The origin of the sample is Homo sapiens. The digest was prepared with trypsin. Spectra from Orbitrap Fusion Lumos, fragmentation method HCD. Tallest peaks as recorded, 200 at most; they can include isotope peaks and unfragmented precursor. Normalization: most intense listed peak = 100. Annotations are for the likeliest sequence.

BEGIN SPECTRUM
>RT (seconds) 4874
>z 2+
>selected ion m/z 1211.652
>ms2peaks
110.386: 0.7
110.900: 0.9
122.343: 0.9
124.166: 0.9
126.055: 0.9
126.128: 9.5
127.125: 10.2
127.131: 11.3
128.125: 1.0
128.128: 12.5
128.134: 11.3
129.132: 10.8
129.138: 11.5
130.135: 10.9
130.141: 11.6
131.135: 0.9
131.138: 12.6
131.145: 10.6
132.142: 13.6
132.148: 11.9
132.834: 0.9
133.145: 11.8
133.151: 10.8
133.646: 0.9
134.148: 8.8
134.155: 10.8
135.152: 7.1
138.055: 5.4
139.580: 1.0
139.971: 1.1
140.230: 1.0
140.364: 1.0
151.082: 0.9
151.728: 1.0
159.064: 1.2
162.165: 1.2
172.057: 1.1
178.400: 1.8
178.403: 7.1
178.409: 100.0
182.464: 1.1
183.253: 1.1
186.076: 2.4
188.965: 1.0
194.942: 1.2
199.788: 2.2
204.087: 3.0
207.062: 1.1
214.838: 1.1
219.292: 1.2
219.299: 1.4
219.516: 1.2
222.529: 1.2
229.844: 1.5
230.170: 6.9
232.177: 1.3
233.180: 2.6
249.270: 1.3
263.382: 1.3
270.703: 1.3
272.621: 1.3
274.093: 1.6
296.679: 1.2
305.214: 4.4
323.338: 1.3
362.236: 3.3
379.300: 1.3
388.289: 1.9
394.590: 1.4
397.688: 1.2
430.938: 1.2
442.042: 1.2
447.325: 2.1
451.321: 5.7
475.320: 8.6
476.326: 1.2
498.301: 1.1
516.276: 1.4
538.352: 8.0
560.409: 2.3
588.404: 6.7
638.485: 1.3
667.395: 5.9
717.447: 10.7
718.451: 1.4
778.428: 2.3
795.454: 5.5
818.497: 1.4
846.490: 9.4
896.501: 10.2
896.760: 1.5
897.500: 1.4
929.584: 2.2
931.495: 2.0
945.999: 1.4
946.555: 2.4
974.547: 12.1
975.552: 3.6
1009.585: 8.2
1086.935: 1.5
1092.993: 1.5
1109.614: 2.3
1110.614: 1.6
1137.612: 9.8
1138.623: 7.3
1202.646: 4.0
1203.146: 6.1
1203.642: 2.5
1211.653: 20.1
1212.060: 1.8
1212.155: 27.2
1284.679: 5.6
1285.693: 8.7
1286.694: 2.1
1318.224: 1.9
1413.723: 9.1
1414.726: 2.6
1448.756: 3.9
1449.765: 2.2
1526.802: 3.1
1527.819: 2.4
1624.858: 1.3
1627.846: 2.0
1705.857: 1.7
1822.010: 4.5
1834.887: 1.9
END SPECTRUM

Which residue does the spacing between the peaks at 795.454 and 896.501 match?
Between the peaks lies a gap of 101.047, matching threonine (T), for which the residue mass is 101.048.

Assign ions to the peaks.
reporter	126.128
reporter	127.125
reporter	127.131
reporter	128.125
reporter	128.128
reporter	128.134
reporter	129.132
reporter	129.138
reporter	130.135
reporter	130.141
reporter	131.135
reporter	131.138
reporter	131.145
reporter	132.142
reporter	132.148
reporter	133.145
reporter	133.151
reporter	134.148
reporter	134.155
reporter	135.152
intact tag	305.214
b1	362.236
a2	447.325
y1	451.321
b2	475.320
b2 isotope	476.326
y2	538.352
a3	560.409
b3	588.404
y3	667.395
b4	717.447
b4 isotope	718.451
y4-NH3	778.428
y4	795.454
a5	818.497
b5	846.490
y5	896.501
y5 isotope	897.500
a6	946.555
b6	974.547
b6 isotope	975.552
y6	1009.585
a7	1109.614
a7 isotope	1110.614
b7	1137.612
b7 isotope	1138.623
p-H2O²⁺	1202.646
p-H2O²⁺ isotope	1203.146
p-H2O²⁺ 2nd isotope	1203.642
p²⁺	1211.653
p²⁺ isotope	1212.155
b8	1284.679
y8	1285.693
y8 isotope	1286.694
b9	1413.723
b9 isotope	1414.726
y9	1448.756
y9 isotope	1449.765
b10	1526.802
b11	1627.846
y11	1705.857

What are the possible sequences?
[TMTpro]-GLLEEQYFELTQESK[TMTpro] (99%)

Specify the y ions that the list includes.
y1, y2, y3, y4, y5, y6, y8, y9 and y11.